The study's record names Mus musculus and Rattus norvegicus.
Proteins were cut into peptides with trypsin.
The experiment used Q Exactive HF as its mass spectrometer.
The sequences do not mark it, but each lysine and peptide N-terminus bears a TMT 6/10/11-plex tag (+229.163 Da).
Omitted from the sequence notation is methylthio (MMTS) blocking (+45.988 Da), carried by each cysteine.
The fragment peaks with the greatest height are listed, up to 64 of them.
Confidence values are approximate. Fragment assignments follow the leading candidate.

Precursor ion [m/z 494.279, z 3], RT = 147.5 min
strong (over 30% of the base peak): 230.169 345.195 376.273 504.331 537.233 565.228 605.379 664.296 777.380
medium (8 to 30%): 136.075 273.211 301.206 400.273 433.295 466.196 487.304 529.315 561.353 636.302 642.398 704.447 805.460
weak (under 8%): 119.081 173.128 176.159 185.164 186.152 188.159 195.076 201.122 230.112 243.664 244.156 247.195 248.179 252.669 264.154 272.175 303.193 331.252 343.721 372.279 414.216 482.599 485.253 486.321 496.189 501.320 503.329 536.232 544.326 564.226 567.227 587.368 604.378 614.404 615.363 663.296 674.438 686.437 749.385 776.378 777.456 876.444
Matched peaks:
m/z 376.27: y(1) +K
m/z 504.33: y(2) +Q
m/z 252.67: y(2)^2
m/z 605.38: y(3) +T
m/z 303.19: y(3)^2
m/z 704.45: y(4) +V
m/z 345.20: b(1) +D
m/z 565.23: b(3) +CA
m/z 664.30: b(4) +V
m/z 777.38: b(5) +I
m/z 876.44: b(6) +V
m/z 486.32: y(2)-H2O
m/z 487.30: y(2)-NH3
m/z 244.16: y(2)-NH3^2
m/z 587.37: y(3)-H2O
m/z 686.44: y(4)-H2O
m/z 343.72: y(4)-H2O^2
m/z 466.20: a(2)
m/z 537.23: a(3)
m/z 636.30: a(4)
m/z 749.39: a(5)
m/z 173.13: int. VT-CO
m/z 201.12: int. VT
m/z 230.11: int. TQ
m/z 230.17: whole tag
Possible peptides:
* DCAVIVTQK, almost certain, 99%
Modified residues: only the fixed ones; Calculated mass: 1479.8195 Da; Intensity explained: 75%; Residues whose order the peaks leave open: C2-A3